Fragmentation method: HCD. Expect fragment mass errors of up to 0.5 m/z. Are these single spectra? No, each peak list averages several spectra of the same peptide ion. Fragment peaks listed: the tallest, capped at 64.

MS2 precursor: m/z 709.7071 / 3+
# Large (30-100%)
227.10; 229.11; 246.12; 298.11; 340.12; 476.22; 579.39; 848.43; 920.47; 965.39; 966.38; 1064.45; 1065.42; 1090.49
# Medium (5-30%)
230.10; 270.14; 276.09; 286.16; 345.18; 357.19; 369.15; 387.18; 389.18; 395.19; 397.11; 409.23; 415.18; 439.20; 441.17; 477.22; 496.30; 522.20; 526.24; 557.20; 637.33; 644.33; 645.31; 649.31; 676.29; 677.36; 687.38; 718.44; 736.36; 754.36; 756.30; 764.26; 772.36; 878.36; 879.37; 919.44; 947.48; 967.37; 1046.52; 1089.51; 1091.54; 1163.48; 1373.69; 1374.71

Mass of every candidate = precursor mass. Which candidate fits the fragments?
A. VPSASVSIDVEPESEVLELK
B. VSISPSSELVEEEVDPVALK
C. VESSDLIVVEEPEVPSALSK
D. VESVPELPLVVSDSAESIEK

D fits best. How many b and y ions does each candidate match? 4 for A, 1 for B, 1 for C and 13 for D.

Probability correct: 0.99
Annotated peaks: b2 = 229.11; y2 = 276.09; b3-H2O = 298.11; a4 = 387.18; y3 = 389.18; b4-H2O = 397.11; b4 = 415.18; y4 = 476.22; y4 M+1 = 477.22; y6 = 676.29; y6 M+1 = 677.36; y13 2+ = 687.38; b7-H2O = 736.36; b7 = 754.36; y8 = 878.36; y8 M+1 = 879.37; y9-H2O or b9-NH3 = 947.48; y9 = 965.39; y9 M+1 = 966.38; y10-H2O = 1046.52; y10 = 1064.45; y10 M+1 = 1065.42; y11 = 1163.48; y13 = 1373.69; y13 M+1 = 1374.71